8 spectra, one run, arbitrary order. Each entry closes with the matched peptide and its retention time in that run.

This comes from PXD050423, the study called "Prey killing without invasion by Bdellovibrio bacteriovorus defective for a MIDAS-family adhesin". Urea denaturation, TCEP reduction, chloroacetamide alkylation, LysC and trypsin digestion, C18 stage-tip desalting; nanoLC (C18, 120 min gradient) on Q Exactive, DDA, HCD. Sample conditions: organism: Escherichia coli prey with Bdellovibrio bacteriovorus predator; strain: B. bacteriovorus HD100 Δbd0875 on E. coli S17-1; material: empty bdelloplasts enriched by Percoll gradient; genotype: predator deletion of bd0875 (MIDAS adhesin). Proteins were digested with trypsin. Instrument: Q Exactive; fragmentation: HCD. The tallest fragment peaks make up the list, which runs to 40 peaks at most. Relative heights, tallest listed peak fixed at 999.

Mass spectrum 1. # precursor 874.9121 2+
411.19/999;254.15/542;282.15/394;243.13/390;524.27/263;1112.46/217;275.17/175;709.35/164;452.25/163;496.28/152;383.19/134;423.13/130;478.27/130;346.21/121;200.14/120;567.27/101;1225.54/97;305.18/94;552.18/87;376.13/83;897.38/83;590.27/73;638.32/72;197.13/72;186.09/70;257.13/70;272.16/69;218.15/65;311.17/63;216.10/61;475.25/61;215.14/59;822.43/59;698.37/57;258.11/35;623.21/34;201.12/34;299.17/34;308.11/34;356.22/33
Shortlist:
#1 [Gln->pyro-Glu]-QGLEIISQC[Carbamidomethyl]FDEAKQ (99%)
Peaks accounted for:
411.19/999 (b4);254.15/542 (a3);282.15/394 (b3);243.13/390 (internal-LE);524.27/263 (b5);1112.46/217 (y9);275.17/175 (y2);709.35/164 (none);452.25/163 (none);496.28/152 (a5);383.19/134 (a4);423.13/130 (internal-C[Carbamidomethyl]FD);478.27/130 (none);346.21/121 (y3);200.14/120 (internal-AK);567.27/101 (none);1225.54/97 (y10);305.18/94 (none);552.18/87 (internal-C[Carbamidomethyl]FDE);376.13/83 (internal-SQC[Carbamidomethyl]);897.38/83 (y7);590.27/73 (y5);638.32/72 (none);197.13/72 (none);186.09/70 (none);257.13/70 (none);272.16/69 (none);218.15/65 (none);311.17/63 (none);216.10/61 (internal-SQ);475.25/61 (y4);215.14/59 (internal-LE-CO);822.43/59 (none);698.37/57 (none);258.11/35 (none);623.21/34 (none);201.12/34 (internal-IS);299.17/34 (none);308.11/34 (internal-C[Carbamidomethyl]F);356.22/33 (internal-LEI)
Elution time: 99.9 minutes

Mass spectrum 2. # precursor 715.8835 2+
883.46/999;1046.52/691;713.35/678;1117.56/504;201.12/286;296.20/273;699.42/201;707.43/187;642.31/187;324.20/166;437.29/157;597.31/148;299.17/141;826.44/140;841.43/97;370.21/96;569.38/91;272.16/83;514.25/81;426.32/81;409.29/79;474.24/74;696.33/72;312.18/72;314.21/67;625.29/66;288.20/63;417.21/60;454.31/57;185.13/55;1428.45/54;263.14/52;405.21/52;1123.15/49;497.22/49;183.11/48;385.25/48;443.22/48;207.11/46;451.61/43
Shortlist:
#1 LSIAYGIAQAMHR (99%)
Peaks accounted for:
883.46/999 (y8);1046.52/691 (y9);713.35/678 (y6);1117.56/504 (y10);201.12/286 (b2);296.20/273 (b3-H2O);699.42/201 (none);707.43/187 (none);642.31/187 (y5);324.20/166 (none);437.29/157 (none);597.31/148 (none);299.17/141 (none);826.44/140 (y7);841.43/97 (none);370.21/96 (internal-GIAQ);569.38/91 (none);272.16/83 (internal-SIA);514.25/81 (y4);426.32/81 (none);409.29/79 (none);474.24/74 (none);696.33/72 (y6-NH3);312.18/72 (y2);314.21/67 (b3);625.29/66 (y5-NH3);288.20/63 (none);417.21/60 (none);454.31/57 (none);185.13/55 (internal-IA);1428.45/54 (none);263.14/52 (none);405.21/52 (y7-NH3(2+));1123.15/49 (none);497.22/49 (y4-NH3);183.11/48 (b2-H2O);385.25/48 (b4);443.22/48 (y3);207.11/46 (none);451.61/43 (none)
Elution time: 47.0 minutes

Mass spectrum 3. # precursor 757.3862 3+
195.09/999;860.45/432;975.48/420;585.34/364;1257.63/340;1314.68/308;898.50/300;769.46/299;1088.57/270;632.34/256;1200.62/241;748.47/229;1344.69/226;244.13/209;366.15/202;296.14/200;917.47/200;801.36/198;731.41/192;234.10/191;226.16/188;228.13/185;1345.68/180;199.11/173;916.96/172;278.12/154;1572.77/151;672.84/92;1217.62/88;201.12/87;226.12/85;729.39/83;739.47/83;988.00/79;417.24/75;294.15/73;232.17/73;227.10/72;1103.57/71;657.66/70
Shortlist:
#1 GHTAAFIDLSGPKDEVSAALDR (99%)
Peaks accounted for:
195.09/999 (b2);860.45/432 (y8);975.48/420 (y9);585.34/364 (none);1257.63/340 (y12);1314.68/308 (none);898.50/300 (none);769.46/299 (none);1088.57/270 (none);632.34/256 (y6);1200.62/241 (y11);748.47/229 (none);1344.69/226 (y13);244.13/209 (internal-KD);366.15/202 (none);296.14/200 (b3);917.47/200 (none);801.36/198 (none);731.41/192 (y7);234.10/191 (none);226.16/188 (internal-PK);228.13/185 (none);1345.68/180 (none);199.11/173 (none);916.96/172 (none);278.12/154 (b3-H2O);1572.77/151 (none);672.84/92 (y13(2+));1217.62/88 (none);201.12/87 (internal-LS);226.12/85 (none);729.39/83 (y14(2+));739.47/83 (none);988.00/79 (y19(2+));417.24/75 (none);294.15/73 (none);232.17/73 (none);227.10/72 (none);1103.57/71 (y10);657.66/70 (none)
Elution time: 52.1 minutes

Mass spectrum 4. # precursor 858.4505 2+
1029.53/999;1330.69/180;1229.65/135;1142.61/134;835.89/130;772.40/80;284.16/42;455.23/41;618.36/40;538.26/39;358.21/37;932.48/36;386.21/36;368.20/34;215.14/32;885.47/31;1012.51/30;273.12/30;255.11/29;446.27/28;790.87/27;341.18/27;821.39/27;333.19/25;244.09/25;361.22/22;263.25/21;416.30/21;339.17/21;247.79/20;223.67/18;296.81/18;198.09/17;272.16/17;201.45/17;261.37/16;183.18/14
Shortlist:
#1 TGGGLTSLPANEATLSAR (99%)
Peaks accounted for:
1029.53/999 (y10);1330.69/180 (y13);1229.65/135 (y12);1142.61/134 (y11);835.89/130 (none);772.40/80 (none);284.16/42 (none);455.23/41 (none);618.36/40 (y6);538.26/39 (none);358.21/37 (a5);932.48/36 (y9);386.21/36 (b5);368.20/34 (b5-H2O);215.14/32 (internal-LT);885.47/31 (none);1012.51/30 (y10-NH3);273.12/30 (b4);255.11/29 (b4-H2O);446.27/28 (y4);790.87/27 (none);341.18/27 (none);821.39/27 (none);333.19/25 (y3);244.09/25 (internal-NE);361.22/22 (none);263.25/21 (none);416.30/21 (none);339.17/21 (none);247.79/20 (none);223.67/18 (none);296.81/18 (none);198.09/17 (b3-H2O);272.16/17 (none);201.45/17 (none);261.37/16 (none);183.18/14 (none)
Elution time: 33.7 minutes

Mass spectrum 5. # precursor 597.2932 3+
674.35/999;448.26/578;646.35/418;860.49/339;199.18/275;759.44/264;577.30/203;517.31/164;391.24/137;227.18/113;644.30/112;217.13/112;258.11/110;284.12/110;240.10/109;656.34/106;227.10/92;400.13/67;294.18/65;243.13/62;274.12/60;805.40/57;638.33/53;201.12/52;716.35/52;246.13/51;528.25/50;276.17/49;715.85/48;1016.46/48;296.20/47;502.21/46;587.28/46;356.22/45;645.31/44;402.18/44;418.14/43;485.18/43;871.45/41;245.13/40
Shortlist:
#1 ILEQC[Carbamidomethyl]LNNMPEGPFK (99%)
Peaks accounted for:
674.35/999 (y6);448.26/578 (y4);646.35/418 (none);860.49/339 (none);199.18/275 (a2);759.44/264 (none);577.30/203 (y5);517.31/164 (none);391.24/137 (y3);227.18/113 (b2);644.30/112 (b5);217.13/112 (internal-PF-CO);258.11/110 (internal-EQ);284.12/110 (internal-PEG);240.10/109 (internal-EQ-H2O);656.34/106 (y6-H2O);227.10/92 (internal-PE);400.13/67 (internal-EQC[Carbamidomethyl]-H2O);294.18/65 (y2);243.13/62 (internal-LE);274.12/60 (internal-C[Carbamidomethyl]L);805.40/57 (y7);638.33/53 (none);201.12/52 (none);716.35/52 (none);246.13/51 (internal-C[Carbamidomethyl]L-CO);528.25/50 (internal-PEGPF);276.17/49 (none);715.85/48 (none);1016.46/48 (y9-NH3);296.20/47 (none);502.21/46 (internal-C[Carbamidomethyl]LNN);587.28/46 (none);356.22/45 (b3);645.31/44 (none);402.18/44 (internal-QC[Carbamidomethyl]L);418.14/43 (internal-EQC[Carbamidomethyl]);485.18/43 (none);871.45/41 (none);245.13/40 (internal-PF)
Elution time: 55.9 minutes

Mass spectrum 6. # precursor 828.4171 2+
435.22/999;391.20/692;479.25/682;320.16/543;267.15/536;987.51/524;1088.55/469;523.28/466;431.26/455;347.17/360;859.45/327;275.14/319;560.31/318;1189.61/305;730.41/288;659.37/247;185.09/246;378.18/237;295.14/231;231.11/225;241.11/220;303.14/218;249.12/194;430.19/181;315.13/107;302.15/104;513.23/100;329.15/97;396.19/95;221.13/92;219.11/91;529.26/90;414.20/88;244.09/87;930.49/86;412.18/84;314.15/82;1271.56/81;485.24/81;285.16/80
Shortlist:
#1 TAFFTTGAEAVENAVK (90%)
#2 TFAFTTGAEAVENAVK (5%)
Peaks accounted for (best match):
435.22/999 (none);391.20/692 (none);479.25/682 (none);320.16/543 (b3);267.15/536 (none);987.51/524 (y10);1088.55/469 (y11);523.28/466 (none);431.26/455 (y4);347.17/360 (none);859.45/327 (y8);275.14/319 (none);560.31/318 (y5);1189.61/305 (y12);730.41/288 (y7);659.37/247 (y6);185.09/246 (none);378.18/237 (internal-FFT-H2O);295.14/231 (none);231.11/225 (none);241.11/220 (none);303.14/218 (none);249.12/194 (none);430.19/181 (none);315.13/107 (internal-ENA);302.15/104 (b3-H2O);513.23/100 (none);329.15/97 (none);396.19/95 (internal-FFT);221.13/92 (none);219.11/91 (none);529.26/90 (none);414.20/88 (internal-AVEN);244.09/87 (none);930.49/86 (y9);412.18/84 (none);314.15/82 (none);1271.56/81 (none);485.24/81 (none);285.16/80 (none)
Elution time: 66.6 minutes

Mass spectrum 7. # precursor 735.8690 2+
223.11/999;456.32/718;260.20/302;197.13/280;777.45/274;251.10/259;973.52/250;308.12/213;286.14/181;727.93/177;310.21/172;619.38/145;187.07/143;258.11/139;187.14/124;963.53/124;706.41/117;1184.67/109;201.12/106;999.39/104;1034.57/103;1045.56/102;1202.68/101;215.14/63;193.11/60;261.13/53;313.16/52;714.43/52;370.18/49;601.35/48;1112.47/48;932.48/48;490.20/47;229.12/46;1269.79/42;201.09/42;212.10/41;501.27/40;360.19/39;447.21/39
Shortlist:
#1 SYGEAWASYPVLK (99%)
Peaks accounted for:
223.11/999 (a2);456.32/718 (y4);260.20/302 (y2);197.13/280 (internal-PV);777.45/274 (y7);251.10/259 (b2);973.52/250 (none);308.12/213 (b3);286.14/181 (none);727.93/177 (none);310.21/172 (internal-PVL);619.38/145 (y5);187.07/143 (internal-GE);258.11/139 (internal-GEA);187.14/124 (none);963.53/124 (y8);706.41/117 (y6);1184.67/109 (none);201.12/106 (none);999.39/104 (none);1034.57/103 (y9);1045.56/102 (none);1202.68/101 (none);215.14/63 (none);193.11/60 (none);261.13/53 (internal-YP);313.16/52 (none);714.43/52 (none);370.18/49 (none);601.35/48 (none);1112.47/48 (b10);932.48/48 (none);490.20/47 (none);229.12/46 (none);1269.79/42 (none);201.09/42 (internal-EA);212.10/41 (none);501.27/40 (none);360.19/39 (internal-YPV);447.21/39 (none)
Elution time: 56.6 minutes

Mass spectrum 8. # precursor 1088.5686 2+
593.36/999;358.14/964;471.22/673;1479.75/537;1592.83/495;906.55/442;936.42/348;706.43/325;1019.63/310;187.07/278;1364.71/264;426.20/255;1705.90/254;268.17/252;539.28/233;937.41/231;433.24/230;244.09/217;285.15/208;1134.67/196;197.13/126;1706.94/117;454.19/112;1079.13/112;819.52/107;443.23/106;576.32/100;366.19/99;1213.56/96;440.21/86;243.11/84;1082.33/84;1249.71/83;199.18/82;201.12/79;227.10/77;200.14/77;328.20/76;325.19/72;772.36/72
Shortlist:
#1 DAGNIIIDDDDISLLPLHAR (99%)
Peaks accounted for:
593.36/999 (y5);358.14/964 (b4);471.22/673 (b5);1479.75/537 (y13);1592.83/495 (y14);906.55/442 (y8);936.42/348 (none);706.43/325 (y6);1019.63/310 (y9);187.07/278 (b2);1364.71/264 (y12);426.20/255 (none);1705.90/254 (y15);268.17/252 (none);539.28/233 (none);937.41/231 (none);433.24/230 (none);244.09/217 (b3);285.15/208 (internal-GNI);1134.67/196 (y10);197.13/126 (none);1706.94/117 (none);454.19/112 (b5-NH3);1079.13/112 (none);819.52/107 (y7);443.23/106 (a5);576.32/100 (y5-NH3);366.19/99 (y3-NH3);1213.56/96 (none);440.21/86 (none);243.11/84 (internal-AGN);1082.33/84 (none);1249.71/83 (y11);199.18/82 (none);201.12/79 (internal-IS);227.10/77 (none);200.14/77 (none);328.20/76 (none);325.19/72 (none);772.36/72 (none)
Elution time: 92.0 minutes